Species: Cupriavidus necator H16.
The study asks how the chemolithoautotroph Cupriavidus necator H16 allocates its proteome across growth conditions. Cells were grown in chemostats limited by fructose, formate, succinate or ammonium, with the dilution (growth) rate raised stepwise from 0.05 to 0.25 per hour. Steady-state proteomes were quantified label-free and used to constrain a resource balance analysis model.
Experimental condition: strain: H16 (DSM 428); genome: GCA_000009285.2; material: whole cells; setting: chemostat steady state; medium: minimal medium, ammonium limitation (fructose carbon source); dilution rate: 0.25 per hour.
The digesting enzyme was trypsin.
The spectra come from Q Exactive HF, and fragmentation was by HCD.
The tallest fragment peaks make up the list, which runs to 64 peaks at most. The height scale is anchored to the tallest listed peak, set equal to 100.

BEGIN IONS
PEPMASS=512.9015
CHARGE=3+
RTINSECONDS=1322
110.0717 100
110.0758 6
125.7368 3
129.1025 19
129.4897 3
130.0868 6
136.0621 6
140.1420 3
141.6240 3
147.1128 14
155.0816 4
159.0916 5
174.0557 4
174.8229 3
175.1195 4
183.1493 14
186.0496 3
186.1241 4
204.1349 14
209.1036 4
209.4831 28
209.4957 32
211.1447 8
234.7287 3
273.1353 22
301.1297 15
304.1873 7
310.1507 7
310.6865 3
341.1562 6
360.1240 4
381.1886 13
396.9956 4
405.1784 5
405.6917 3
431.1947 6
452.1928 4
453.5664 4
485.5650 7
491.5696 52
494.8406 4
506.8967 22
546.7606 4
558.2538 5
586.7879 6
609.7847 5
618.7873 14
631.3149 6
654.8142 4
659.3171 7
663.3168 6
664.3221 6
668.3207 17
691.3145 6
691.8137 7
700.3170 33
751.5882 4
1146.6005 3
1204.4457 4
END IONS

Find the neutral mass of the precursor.
1535.683 Da; that is (m/z − 1.00728) times 3.

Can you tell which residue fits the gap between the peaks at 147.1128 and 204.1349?
Gap of 57.0221 observed, consistent with residue mass 57.0215 for glycine (G).

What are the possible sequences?
HYGRPM(ox)DIEW(diox)GK (0.90)

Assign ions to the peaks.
{"110.0717": "imm(H)", "491.5696": "prec-CH4SO^3+", "700.3170": "y11^2+", "506.8967": "prec-H2O^3+", "273.1353": "a2", "129.1025": "y1-H2O", "668.3207": "y11-CH4SO^2+", "301.1297": "b2", "204.1349": "y2", "147.1128": "y1", "618.7873": "y10^2+", "691.8137": "y11-NH3^2+", "130.0868": "y1-NH3", "664.3221": "y5", "691.3145": "y11-H2O^2+", "586.7879": "y10-CH4SO^2+", "609.7847": "y10-H2O^2+", "405.1784": "y3-NH3", "558.2538": "b9^2+", "159.0916": "imm(W)", "360.1240": "internal-PM(ox)D", "186.1241": "y2-H2O"}

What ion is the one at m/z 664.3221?
The peak at m/z 664.3221 is y5: the last 5 residues (IEWGK), charge 1+.

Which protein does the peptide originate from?
Phosphoenolpyruvate synthase (ppsA, Q0KA33), residues 313 to 324.

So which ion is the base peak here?
The peak at m/z 110.0717 is the ion imm(H), which here means the immonium ion of histidine.

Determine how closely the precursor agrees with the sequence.
The calculated m/z is 512.9015, so the error is 0.0 ppm.